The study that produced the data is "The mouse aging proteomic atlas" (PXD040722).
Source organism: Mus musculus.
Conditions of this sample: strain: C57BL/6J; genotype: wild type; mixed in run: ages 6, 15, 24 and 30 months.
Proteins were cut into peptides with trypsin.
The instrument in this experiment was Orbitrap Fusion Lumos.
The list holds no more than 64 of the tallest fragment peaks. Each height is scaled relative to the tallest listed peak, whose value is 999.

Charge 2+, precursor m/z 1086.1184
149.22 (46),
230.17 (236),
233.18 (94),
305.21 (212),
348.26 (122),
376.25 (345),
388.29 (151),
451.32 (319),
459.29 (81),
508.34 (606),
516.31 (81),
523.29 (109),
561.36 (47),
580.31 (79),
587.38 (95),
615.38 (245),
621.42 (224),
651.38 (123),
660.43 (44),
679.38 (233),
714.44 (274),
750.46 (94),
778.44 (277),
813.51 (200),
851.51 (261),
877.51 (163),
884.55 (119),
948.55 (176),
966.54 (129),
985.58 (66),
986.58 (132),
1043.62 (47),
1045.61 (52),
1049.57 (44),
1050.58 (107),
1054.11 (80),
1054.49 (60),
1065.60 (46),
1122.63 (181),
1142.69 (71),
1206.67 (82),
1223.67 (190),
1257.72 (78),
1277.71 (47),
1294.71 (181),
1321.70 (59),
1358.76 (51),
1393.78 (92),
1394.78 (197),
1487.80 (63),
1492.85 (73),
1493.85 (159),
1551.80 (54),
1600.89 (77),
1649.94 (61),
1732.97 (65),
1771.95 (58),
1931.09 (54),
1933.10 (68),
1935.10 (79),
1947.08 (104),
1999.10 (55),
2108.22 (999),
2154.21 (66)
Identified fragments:
451.32  y1 +K(tmtpro)
508.34  y2 +G
621.42  y3 +I
750.46  y4 +E
851.51  y5 +T
966.54  y6 +N(deam)
1065.60  y7 +V
1122.63  y8 +G
1223.67  y9 +T
1294.71  y10 +A
1393.78  y11 +V
1492.85  y12 +V
376.25  b1 +(tmtpro)-A
523.29  b2 +M(ox)
580.31  b3 +G
679.38  b4 +V
778.44  b5 +V
877.51  b6 +V
948.55  b7 +A
459.29  b2-CH4SO
516.31  b3-CH4SO
615.38  b4-CH4SO
714.44  b5-CH4SO
813.51  b6-CH4SO
884.55  b7-CH4SO
348.26  a1
651.38  a4
1054.11  prec-CH4SO++
305.21  intact tag
Best hit: (tmtpro)-AM(ox)GVVVATGVN(deam)TEIGK(tmtpro)
Estimated confidence: near certain, 98%
Lower-ranked matches: n/a
PTMs: a TMTpro tag on the N-terminus, oxidation on M2, deamidation on N11 and a TMTpro tag on K16
Calculated mass: 2170.2165 Da
Precursor error: +2.7 ppm
Explained intensity: 59%
Protein: Sarcoplasmic/endoplasmic reticulum calcium ATPase 2 (Atp2a2, O55143)